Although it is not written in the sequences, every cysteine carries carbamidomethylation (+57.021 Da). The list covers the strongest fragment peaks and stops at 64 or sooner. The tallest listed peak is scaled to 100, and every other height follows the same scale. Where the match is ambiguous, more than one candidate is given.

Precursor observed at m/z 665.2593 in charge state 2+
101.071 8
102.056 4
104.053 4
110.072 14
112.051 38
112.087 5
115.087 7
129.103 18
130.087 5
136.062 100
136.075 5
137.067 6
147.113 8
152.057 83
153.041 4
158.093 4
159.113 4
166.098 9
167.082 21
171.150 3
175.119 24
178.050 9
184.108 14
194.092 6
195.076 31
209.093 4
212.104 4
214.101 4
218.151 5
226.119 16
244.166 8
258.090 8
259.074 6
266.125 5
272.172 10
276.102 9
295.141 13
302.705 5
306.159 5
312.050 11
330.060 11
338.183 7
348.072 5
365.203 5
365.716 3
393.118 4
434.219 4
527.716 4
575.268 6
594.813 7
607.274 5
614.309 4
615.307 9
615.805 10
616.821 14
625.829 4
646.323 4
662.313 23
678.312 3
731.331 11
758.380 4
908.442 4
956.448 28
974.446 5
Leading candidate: QM(+15.99)PQS(+79.97)PMQMR (0.99)
Modifications: oxidation on M2 and phosphorylation on S5 | Theoretical neutral mass: 1328.5077 Da | Mass error: -2.7 ppm | Share of listed intensity explained: 20% | Bond coverage: 5 of 9 | Organism: Neurospora crassa | Measured neutral mass: 1328.504 Da
Marked peaks: 101.07 [a1], 104.05 [imm(M)], 112.09 [imm(R-NH3)], 158.09 [y1-NH3], 175.12 [y1], 212.10 [b2-CH4SO], 258.09 [b2-H2O], 259.07 [b2-NH3], 276.10 [b2], 306.16 [y2], 434.22 [y3], 527.72 [y8++], 662.31 [y5], 731.33 [y6-H3PO4], 956.45 [y8-H3PO4]

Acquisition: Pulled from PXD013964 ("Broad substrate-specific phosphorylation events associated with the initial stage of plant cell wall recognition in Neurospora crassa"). The specimen is from Neurospora crassa. Experimental condition: strain: FGSC 2489; genotype: wild type; medium: Vogel's salts, pre-grown on 2% sucrose; treatment: D-xylose; dose: 2 mM; time: 2 minute; extract: IMAC phosphopeptide enrichment. Digestion of the proteins employed trypsin. The mass spectrometer used for acquisition was Q Exactive.